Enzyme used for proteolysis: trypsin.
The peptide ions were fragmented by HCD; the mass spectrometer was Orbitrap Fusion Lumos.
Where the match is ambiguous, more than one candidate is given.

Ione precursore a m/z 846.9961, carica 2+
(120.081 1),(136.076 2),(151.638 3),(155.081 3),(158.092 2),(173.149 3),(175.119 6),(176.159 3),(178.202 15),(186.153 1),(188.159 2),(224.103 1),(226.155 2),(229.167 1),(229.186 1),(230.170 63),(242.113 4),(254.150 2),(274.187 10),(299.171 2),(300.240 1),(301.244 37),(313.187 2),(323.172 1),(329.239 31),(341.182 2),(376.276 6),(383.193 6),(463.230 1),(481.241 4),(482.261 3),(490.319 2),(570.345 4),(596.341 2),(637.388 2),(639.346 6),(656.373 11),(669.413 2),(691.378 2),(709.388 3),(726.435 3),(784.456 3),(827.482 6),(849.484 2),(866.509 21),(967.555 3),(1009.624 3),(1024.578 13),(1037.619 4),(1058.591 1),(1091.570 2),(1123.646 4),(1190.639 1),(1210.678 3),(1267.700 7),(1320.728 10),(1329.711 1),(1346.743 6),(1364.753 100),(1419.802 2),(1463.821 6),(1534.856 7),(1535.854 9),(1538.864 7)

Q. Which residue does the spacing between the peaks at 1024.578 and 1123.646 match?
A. The peaks are 99.068 apart, matching valine (V) with residue mass 99.068.

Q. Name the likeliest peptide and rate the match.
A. (tmt)-VPGSVGTPLPGVEVR (prob. 0.99)

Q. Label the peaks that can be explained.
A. 155.08 int PG; 158.09 y1-NH3+; 175.12 y1+; 224.10 int PGS-H2O; 230.17 tag ion; 242.11 int PGS; 254.15 int PGV; 274.19 y2+; 301.24 a1+; 329.24 b1+; 341.18 int PGSV; 383.19 int PGVE; 482.26 int PGVEV; 570.35 b4+; 639.35 y6-NH3+; 656.37 y6+; 669.41 b5+; 726.44 b6+; 827.48 b7+; 849.48 y8-NH3+; 866.51 y8+; 967.56 y9+; 1009.62 a9+; 1024.58 y10+; 1037.62 b9+; 1123.65 y11+; 1210.68 y12+; 1267.70 y13+; 1346.74 y14-H2O+; 1364.75 y14+; 1419.80 b13+